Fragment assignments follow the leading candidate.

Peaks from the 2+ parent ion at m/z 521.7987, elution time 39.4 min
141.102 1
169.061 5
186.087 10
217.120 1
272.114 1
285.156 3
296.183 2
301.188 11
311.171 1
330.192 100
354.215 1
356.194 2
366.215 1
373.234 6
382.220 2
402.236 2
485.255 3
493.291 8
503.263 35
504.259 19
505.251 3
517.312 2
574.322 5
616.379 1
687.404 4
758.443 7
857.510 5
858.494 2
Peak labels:
  301.188 y3+ +PGK
  402.236 y4+ +T
  574.322 y6+ +AT
  687.404 y7+ +I
  758.443 y8+ +A
  857.510 y9+ +V
  493.291 y10++ +Q
  186.087 b2+ +GQ
  285.156 b3+ +V
  356.194 b4+ +A
  169.061 b2-NH3+
Suggested sequence: GQVAIATTPGK
Posterior probability: 99%
Matched intensity: 25% | Cleavages seen: 7 of 10 | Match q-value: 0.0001 | Source protein: Putative gluconeogenesis factor (Rv1422, P9WMU5) | Species: Mycobacterium tuberculosis | Neutral mass: 1041.583 Da | Order not fixed by the main ion series: A6-T7, P9-K11

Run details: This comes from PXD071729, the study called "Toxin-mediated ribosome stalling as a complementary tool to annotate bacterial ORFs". The sample analysed here came from Mycobacterium tuberculosis H37Rv. Cultures induced with anhydrotetracycline 36 h, labelled with azidohomoalanine 12 h; newly synthesized proteins captured on alkyne click-chemistry resin, on-column trypsin digestion; label-free LC-MS/MS on Orbitrap Eclipse. Digestion: trypsin. MS/MS acquired on Orbitrap Eclipse.